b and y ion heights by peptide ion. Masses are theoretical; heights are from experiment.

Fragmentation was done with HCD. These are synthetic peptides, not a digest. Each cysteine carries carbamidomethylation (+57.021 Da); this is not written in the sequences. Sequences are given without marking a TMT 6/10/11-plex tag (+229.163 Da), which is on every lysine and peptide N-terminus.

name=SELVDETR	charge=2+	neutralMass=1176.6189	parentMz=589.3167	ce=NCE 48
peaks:
175.119 [719] <y1>
276.167 [999] <y2>
317.202 [240] <b1>
405.209 [519] <y3>
446.245 [979] <b2>
520.236 [70] <y4>
559.329 [689] <b3>
619.305 [40] <y5>
658.397 [170] <b4>
732.389 [100] <y6>
773.424 [480] <b5>
861.431 [30] <y7>
902.467 [40] <b6>

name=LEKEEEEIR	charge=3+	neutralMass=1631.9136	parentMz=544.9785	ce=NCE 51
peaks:
175.119 [999] <y1>
288.203 [729] <y2>
343.254 [210] <b1>
415.281 [110] <b3^2>
417.246 [120] <y3>
472.297 [270] <b2>
479.802 [160] <b4^2>
544.324 [150] <b5^2>
546.288 [120] <y4>
608.845 [50] <b6^2>
675.331 [100] <y5>

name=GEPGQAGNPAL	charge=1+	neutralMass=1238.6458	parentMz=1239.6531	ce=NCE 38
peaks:
203.139 [20] <y2>
287.192 [210] <b1>
300.192 [120] <y3>
416.234 [999] <b2>
513.287 [100] <b3>
570.308 [200] <b4>
698.367 [539] <b5>
769.404 [230] <b6>
824.426 [50] <y9>
826.426 [210] <b7>
940.469 [460] <b8>
1037.521 [50] <b9>
1108.558 [30] <b10>

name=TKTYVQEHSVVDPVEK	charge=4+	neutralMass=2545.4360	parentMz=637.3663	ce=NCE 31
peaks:
351.223 [279] <y4^2>
376.276 [118] <y1>
408.737 [44] <y5^2>
476.797 [15] <b4^2>
482.610 [235] <b8^3>
505.318 [279] <y2>
511.621 [543] <b9^3>
526.331 [29] <b5^2>
544.643 [235] <b10^3>
577.666 [191] <b11^3>
590.361 [59] <b6^2>
604.387 [103] <y3>
616.009 [999] <b12^3>
619.851 [15] <y9^2>
648.359 [44] <b13^3>
654.882 [250] <b7^2>
681.382 [15] <b14^3>
701.440 [764] <y4>
723.411 [88] <b8^2>
724.396 [29] <b15^3>
766.927 [73] <b9^2>
816.466 [338] <y5>
865.996 [44] <b11^2>
915.535 [176] <y6>
923.509 [250] <b12^2>
1014.603 [44] <y7>
1101.635 [29] <y8>
1308.756 [15] <b7>

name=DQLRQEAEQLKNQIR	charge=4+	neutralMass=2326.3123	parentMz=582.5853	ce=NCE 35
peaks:
175.119 [940] <y1>
288.203 [94] <y2>
345.197 [787] <b1>
371.724 [458] <b4^2>
416.262 [59] <y3>
435.753 [59] <b5^2>
444.285 [129] <y5^2>
473.256 [494] <b2>
500.275 [388] <b6^2>
500.827 [94] <y6^2>
530.305 [118] <y4>
535.793 [235] <b7^2>
564.856 [505] <y7^2>
581.334 [82] <y12^3>
586.340 [317] <b3>
600.012 [646] <b11^3>
619.029 [94] <y13^3>
629.377 [317] <y8^2>
638.027 [447] <b12^3>
661.715 [999] <y14^3>
664.344 [353] <b9^2>
664.896 [623] <y9^2>
680.713 [729] <b13^3>
718.407 [540] <b14^3>
729.417 [353] <y10^2>
793.447 [282] <y11^2>

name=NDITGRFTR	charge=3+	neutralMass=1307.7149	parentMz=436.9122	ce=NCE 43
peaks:
175.119 [250] <y1>
276.167 [60] <y2>
290.172 [10] <y4^2>
318.682 [40] <y5^2>
344.213 [250] <b1>
369.206 [30] <y6^2>
423.235 [130] <y3>
425.748 [170] <y7^2>
443.751 [20] <b6^2>
459.240 [999] <b2>
483.262 [30] <y8^2>
572.324 [70] <b3>
673.372 [10] <b4>
730.393 [20] <b5>

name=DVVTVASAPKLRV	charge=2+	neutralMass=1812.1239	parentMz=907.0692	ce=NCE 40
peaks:
274.187 [20] <y2>
345.197 [999] <b1>
387.271 [20] <y3>
444.266 [699] <b2>
543.334 [450] <b3>
644.382 [330] <b4>
685.440 [20] <y11^2>
713.937 [30] <b10^2>
734.974 [60] <y12^2>
743.450 [180] <b5>
770.479 [30] <b11^2>
814.487 [140] <b6>
841.582 [150] <y5>
848.530 [40] <b12^2>
901.519 [70] <b7>
912.619 [70] <y6>
972.556 [30] <b8>
999.651 [170] <y7>
1070.688 [350] <y8>
1169.757 [170] <y9>
1270.804 [340] <y10>
1369.873 [230] <y11>
1468.941 [130] <y12>

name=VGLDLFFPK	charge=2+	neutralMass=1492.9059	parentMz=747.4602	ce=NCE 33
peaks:
329.239 [220] <b1>
376.276 [120] <y1>
386.260 [80] <b2>
473.328 [559] <y2>
499.344 [180] <b3>
614.371 [999] <b4>
620.397 [150] <y3>
727.455 [100] <b5>
767.465 [110] <y4>
874.524 [90] <b6>
880.549 [609] <y5>
995.576 [160] <y6>
1021.592 [130] <b7>
1165.682 [90] <y8>

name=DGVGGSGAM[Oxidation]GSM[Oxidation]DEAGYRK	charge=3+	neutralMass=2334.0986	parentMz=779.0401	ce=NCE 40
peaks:
266.692 [30] <y2^2>
345.197 [420] <b1>
348.224 [40] <y3^2>
376.276 [340] <y1>
376.734 [60] <y4^2>
402.219 [290] <b2>
412.253 [470] <y5^2>
476.774 [999] <y6^2>
501.287 [350] <b3>
532.377 [30] <y2>
534.288 [130] <y7^2>
558.308 [190] <b4>
607.805 [20] <y8^2>
615.330 [180] <b5>
679.832 [40] <y10^2>
695.440 [30] <y3>
702.362 [190] <b6>
759.383 [390] <b7>
823.499 [90] <y5>
830.421 [430] <b8>
952.541 [170] <y6>
967.451 [10] <y17^2>
977.456 [40] <b9>
1034.477 [20] <b10>
1067.568 [70] <y7>
1121.509 [20] <b11>

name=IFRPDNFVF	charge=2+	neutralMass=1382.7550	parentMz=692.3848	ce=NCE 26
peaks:
166.086 [30] <y1>
265.155 [40] <y2>
343.254 [50] <b1>
429.755 [569] <b5^2>
486.777 [80] <b6^2>
490.323 [20] <b2>
560.311 [260] <b7^2>
609.845 [999] <b8^2>
646.424 [50] <b3>
738.346 [30] <y6>
858.503 [50] <b5>
894.447 [20] <y7>
972.546 [20] <b6>
1041.515 [120] <y8>
1119.615 [70] <b7>
1218.683 [40] <b8>

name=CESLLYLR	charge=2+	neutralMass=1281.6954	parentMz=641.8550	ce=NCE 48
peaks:
175.119 [999] <y1>
288.203 [120] <y2>
390.201 [240] <b1>
451.266 [70] <y3>
519.243 [320] <b2>
564.350 [40] <y4>
606.275 [659] <b3>
677.434 [20] <y5>
719.360 [450] <b4>
764.466 [70] <y6>
832.444 [130] <b5>
893.509 [20] <y7>

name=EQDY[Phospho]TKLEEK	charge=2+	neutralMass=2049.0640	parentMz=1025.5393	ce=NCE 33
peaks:
359.213 [500] <b1>
376.276 [849] <y1>
487.271 [280] <b2>
505.318 [549] <y2>
602.298 [999] <b3>
634.361 [340] <y3>
708.862 [90] <b7^2>
724.894 [559] <y7^2>
747.445 [290] <y4>
773.384 [160] <b8^2>
782.407 [90] <y8^2>
837.905 [729] <b9^2>
845.328 [110] <b4>
846.437 [60] <y9^2>
1104.703 [130] <y5>
1205.751 [90] <y6>
1303.634 [110] <b6>
1416.718 [120] <b7>
1448.780 [360] <y7>
1545.760 [200] <b8>
1674.803 [270] <b9>

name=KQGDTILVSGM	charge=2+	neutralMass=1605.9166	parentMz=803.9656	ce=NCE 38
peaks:
150.058 [100] <y1>
207.080 [70] <y2>
294.112 [60] <y3>
494.795 [859] <b5^2>
551.337 [999] <b6^2>
587.428 [50] <b1>
607.879 [689] <b7^2>
657.413 [90] <b8^2>
700.929 [20] <b9^2>
715.487 [20] <b2>
729.440 [10] <b10^2>
887.535 [80] <b4>
988.583 [80] <b5>
1101.667 [60] <b6>
1214.751 [40] <b7>

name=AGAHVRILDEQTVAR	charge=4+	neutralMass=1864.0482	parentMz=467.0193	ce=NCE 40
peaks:
175.119 [569] <y1>
246.156 [519] <y2>
274.503 [250] <b6^3>
283.666 [240] <b4^2>
301.207 [80] <b1>
312.198 [50] <b7^3>
333.200 [50] <b5^2>
345.224 [410] <y3>
349.892 [30] <b8^3>
358.229 [250] <b2>
388.235 [170] <b9^3>
411.251 [480] <b6^2>
429.266 [490] <b3>
431.249 [20] <b10^3>
446.272 [509] <y4>
467.793 [120] <b7^2>
524.335 [120] <b8^2>
566.325 [150] <b4>
574.331 [80] <y5>
581.848 [999] <b9^2>
646.370 [150] <b10^2>
650.373 [20] <y11^2>
665.393 [40] <b5>
703.373 [30] <y6>
710.399 [40] <b11^2>
934.578 [20] <b7>